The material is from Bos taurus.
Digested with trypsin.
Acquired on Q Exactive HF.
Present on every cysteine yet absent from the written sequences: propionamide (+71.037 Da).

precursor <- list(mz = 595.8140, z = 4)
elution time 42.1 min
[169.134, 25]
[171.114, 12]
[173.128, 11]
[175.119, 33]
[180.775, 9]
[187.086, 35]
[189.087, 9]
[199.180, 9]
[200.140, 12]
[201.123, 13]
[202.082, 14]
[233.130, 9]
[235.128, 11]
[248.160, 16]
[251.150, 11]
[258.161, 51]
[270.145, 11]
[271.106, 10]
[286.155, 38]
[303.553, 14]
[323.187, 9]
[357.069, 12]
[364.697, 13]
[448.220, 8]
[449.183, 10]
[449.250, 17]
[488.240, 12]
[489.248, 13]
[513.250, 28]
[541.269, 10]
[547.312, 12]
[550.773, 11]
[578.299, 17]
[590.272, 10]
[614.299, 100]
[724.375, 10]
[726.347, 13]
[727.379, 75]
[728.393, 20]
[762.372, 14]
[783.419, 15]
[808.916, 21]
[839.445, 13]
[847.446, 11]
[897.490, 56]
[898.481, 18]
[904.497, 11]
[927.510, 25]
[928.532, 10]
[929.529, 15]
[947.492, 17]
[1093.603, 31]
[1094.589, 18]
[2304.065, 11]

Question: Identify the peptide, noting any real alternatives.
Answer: VWNSSLQTNKEPVGILTSNHR
Match confidence: almost certain, 99%

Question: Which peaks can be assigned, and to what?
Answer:
y1: 175.119
y4: 513.250
y5: 614.299
y6: 727.379
y8: 897.490
y8^2: 449.250
y10: 1093.603
y10^2: 547.312
y14^2: 783.419
y15^2: 847.446
y17^2: 947.492
b2: 286.155
y13-NH3^2: 724.375
b14-NH3^2: 762.372
a2: 258.161
int(GI): 171.114
int(SL-CO): 173.128
int(TS): 189.087
int(SL): 201.123
int(NS): 202.082

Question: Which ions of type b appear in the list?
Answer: b2.

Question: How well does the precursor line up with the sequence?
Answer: Taking 595.8147 as the calculated m/z, the error equals -1.1 ppm.

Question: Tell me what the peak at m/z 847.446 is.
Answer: The ion y15^2 accounts for m/z 847.446: the last 15 residues (QTNKEPVGILTSNHR), charge 2+.

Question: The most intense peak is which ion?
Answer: Peak m/z 614.299 -> y5: the last 5 residues (TSNHR), charge 1+.